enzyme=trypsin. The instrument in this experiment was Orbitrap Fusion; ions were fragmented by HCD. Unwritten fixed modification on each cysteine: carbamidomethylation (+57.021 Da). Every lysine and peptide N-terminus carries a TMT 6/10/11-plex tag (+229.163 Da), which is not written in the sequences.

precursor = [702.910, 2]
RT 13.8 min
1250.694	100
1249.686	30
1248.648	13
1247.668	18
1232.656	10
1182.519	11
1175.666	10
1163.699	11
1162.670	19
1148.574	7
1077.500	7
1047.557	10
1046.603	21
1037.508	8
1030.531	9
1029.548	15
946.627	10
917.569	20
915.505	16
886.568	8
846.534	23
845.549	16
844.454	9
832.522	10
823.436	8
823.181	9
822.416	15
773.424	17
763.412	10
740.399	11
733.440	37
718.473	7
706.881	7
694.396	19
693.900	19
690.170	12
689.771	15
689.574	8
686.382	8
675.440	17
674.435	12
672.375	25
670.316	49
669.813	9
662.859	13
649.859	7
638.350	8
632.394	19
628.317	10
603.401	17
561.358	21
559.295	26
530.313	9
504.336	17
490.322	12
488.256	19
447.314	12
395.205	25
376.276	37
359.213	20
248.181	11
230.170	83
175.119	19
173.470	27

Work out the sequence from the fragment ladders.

Neutral mass 1403.805 Da (precursor m/z 702.910, 2+).

With water plus a proton (19.018) as the starting point, the y ladder from the C-terminus reads:
y1 376.276: +357.258 = K(+229.16)
y2 490.322: +114.046 = N
y3 561.358: +71.036 = A
y4 632.394: +71.036 = A
y5 733.440: +101.046 = T
y6 846.534: +113.094 = L/I
y7 917.569: +71.035 = A
y8 1046.603: +129.034 = E
From the last y ion up to MH+: 358.21 = E with the terminal +229.16

The b-ion series, read from the N-terminus, with a start of 1.007 (one proton):
b1 359.213: +358.206 = E with the terminal +229.16
b2 488.256: +129.043 = E
b3 559.295: +71.039 = A
b4 672.375: +113.080 = L/I
b5 773.424: +101.049 = T
b6 844.454: +71.030 = A
b7 915.505: +71.051 = A
b8 1029.548: +114.043 = N
Last b -> MH+ - H2O (whole peptide): 357.25 = K(+229.16)

The sequence assigned to this spectrum is EEALTAANK, and its computed mass is 1403.803 Da. The masses do not tell L from I, so that choice is not read from the ladders.

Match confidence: 0.99
Ions assigned: 376.28 (y1), 490.32 (y2), 561.36 (y3), 632.39 (y4), 733.44 (y5), 846.53 (y6), 917.57 (y7), 1046.60 (y8), 359.21 (b1), 488.26 (b2), 559.30 (b3), 672.38 (b4), 773.42 (b5), 844.45 (b6), 915.51 (b7), 1029.55 (b8), 693.90 (precursor-H2O^2), 694.40 (precursor-NH3^2), 230.17 (cleaved tag)